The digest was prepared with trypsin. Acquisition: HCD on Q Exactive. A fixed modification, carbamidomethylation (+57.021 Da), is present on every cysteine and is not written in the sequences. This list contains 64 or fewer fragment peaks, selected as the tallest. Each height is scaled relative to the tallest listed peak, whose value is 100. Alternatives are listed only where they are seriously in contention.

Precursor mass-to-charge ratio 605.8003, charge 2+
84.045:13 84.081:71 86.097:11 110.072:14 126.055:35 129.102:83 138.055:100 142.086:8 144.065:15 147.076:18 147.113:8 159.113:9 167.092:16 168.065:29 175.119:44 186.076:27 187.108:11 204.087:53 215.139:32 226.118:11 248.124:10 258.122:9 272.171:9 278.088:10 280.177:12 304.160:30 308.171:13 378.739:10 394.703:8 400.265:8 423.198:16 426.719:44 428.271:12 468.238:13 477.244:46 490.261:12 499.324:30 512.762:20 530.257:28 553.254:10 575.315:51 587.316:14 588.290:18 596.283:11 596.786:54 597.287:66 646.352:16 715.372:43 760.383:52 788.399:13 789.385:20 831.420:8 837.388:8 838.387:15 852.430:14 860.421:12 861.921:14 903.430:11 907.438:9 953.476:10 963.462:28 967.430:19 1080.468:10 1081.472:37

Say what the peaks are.
175.119 is y1 +R; 304.160 is y2 +E; 530.257 is y4 +PE; 715.372 is y6 +GK; 852.430 is y7 +H; 426.719 is y7²⁺; 953.476 is y8 +T; 477.244 is y8²⁺; 512.762 is y9²⁺ +A; 258.122 is b2 +WA; 553.254 is b5 +THG; 907.438 is b8 +KPE; 468.238 is y8-H2O²⁺; 760.383 is b7-H2O; 597.287 is p-NH3²⁺; 84.045 is Imm-E-H2O; 84.081 is Imm-K-NH3; 110.072 is Imm-H

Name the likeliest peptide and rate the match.
WATHGKPEER
Confidence in the match: near certain, 99%